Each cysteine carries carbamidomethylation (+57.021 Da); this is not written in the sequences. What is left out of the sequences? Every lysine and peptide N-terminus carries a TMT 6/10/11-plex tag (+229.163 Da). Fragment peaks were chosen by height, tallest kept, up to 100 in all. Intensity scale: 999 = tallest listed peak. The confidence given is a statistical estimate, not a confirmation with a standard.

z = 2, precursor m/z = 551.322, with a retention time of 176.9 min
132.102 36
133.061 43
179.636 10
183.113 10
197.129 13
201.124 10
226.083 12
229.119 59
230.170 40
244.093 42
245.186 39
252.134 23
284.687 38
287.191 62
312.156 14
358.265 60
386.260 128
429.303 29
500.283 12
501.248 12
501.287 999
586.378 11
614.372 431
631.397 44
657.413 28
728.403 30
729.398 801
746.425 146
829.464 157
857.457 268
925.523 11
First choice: GVDLDQLL, probability 0.99
Formula: C46[13C]4H85N10[15N]O16
Share of listed intensity explained: 87%
Bonds covered: 7 of 7
Organism: Homo sapiens
Precursor neutral mass: 1100.629 Da
Peak labels: y1 (132.102); y2 (245.186); b1 (287.191); b2 (386.260); b3 (501.287); b4 (614.372); b5 (729.398); b6 (857.457); a2 (358.265); a4 (586.378); a6 (829.464); internal-DL-CO (201.124); internal-DL (229.119); internal-DQ (244.093); tag ion (230.170)

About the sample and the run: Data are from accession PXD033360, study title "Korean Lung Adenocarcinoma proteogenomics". Sample origin: Homo sapiens. Experimental condition: material: lung tissue; clinical group: never-smoker lung adenocarcinoma without EGFR or ALK alteration; extract: tryptic peptides, high-pH reversed-phase fraction, global proteome; fraction: 10. Digestion protease: trypsin. The measurements used Q Exactive as the mass spectrometer and HCD for fragmentation.